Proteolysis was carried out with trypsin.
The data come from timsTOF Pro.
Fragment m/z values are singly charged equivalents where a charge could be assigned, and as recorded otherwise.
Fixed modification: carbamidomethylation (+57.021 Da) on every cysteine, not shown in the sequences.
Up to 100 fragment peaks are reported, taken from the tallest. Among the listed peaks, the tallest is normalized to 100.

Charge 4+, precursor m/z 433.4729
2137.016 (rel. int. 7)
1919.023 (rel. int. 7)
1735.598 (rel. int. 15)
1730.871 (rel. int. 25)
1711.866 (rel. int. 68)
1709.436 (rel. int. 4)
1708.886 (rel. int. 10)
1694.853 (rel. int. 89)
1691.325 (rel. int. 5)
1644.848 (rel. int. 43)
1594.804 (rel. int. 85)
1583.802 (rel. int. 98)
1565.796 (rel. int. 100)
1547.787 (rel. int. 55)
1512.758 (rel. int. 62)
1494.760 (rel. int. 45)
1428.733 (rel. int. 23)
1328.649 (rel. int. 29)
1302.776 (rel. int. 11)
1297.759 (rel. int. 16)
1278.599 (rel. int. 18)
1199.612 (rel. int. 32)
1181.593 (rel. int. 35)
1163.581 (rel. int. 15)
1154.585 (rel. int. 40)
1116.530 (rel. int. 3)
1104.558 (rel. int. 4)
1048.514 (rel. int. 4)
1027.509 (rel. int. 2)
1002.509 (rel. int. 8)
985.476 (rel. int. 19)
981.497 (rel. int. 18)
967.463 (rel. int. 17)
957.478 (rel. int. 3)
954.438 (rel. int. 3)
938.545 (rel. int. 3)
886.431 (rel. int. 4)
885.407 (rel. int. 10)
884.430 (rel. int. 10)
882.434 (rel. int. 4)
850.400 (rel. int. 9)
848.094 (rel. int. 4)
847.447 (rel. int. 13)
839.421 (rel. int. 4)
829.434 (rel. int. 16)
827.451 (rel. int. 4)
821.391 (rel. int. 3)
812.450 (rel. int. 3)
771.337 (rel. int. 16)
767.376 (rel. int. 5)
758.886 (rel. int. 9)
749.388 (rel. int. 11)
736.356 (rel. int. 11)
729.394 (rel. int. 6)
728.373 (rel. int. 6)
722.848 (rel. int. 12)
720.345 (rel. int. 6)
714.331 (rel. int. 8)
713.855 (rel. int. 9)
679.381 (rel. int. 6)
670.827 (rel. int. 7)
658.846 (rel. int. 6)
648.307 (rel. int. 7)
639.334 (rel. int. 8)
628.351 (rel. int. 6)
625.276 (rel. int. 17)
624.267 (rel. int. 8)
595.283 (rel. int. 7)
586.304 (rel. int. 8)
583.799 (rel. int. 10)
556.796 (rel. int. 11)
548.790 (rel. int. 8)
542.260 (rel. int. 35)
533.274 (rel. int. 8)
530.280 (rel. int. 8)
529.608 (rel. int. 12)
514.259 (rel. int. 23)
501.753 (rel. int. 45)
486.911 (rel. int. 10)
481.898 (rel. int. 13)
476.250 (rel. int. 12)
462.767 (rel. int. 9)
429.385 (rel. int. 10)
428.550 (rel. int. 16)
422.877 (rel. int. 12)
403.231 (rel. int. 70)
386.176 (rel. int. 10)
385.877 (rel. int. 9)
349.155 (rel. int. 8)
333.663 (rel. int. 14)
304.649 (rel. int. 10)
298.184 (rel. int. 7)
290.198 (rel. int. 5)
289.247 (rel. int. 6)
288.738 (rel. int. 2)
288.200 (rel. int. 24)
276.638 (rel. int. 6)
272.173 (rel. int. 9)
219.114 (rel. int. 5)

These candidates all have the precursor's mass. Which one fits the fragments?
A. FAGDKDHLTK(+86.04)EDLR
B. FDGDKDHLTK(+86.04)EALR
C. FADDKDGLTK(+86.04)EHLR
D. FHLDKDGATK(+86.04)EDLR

Candidate A. Matched fragment ions of the b and y series: 14 for A, 3 for B, 5 for C and 9 for D.

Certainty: 90%
Peak annotations: 1565.796 is y13-H2O | 1583.802 is y13 | 403.231 is y3 | 1512.758 is y12 | 1494.760 is y12-H2O | 1181.593 is b10-H2O | 1199.612 is b10 | 1328.649 is b11 | 1730.871 is parent | 288.200 is y2 | 514.259 is y4-H2O | 985.476 is b9 | 967.463 is b9-H2O | 771.337 is b7 | 829.434 is y6-H2O | 847.447 is y6 | 481.898 is b12 3+ | 884.430 is b8 | 386.176 is b7 2+ | 728.373 is y11 2+ | 219.114 is b2 | 957.478 is a9